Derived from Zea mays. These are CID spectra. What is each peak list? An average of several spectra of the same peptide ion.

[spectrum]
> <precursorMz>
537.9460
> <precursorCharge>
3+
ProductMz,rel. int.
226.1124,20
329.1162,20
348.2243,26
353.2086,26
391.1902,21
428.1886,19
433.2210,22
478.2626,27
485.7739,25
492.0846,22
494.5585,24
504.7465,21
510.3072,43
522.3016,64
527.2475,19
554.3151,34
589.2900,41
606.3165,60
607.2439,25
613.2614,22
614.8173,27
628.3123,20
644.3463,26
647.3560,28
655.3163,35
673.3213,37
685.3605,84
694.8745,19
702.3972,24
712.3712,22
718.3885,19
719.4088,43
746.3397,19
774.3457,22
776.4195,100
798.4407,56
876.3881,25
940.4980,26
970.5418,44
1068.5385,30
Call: VGLGSMAGYGIQSMLK (probable, 90%)
Modified residues: none
Elemental formula: C70H118N18O21S2
Backbone bonds with an ion: 4 of 15
Labelled peaks: y4 = 478.2626 | y5 = 606.3165 | y7 = 776.4195 | b8 = 673.3213 | y5-NH3 = 589.2900 | b8-H2O = 655.3163 | internal GYGI = 391.1902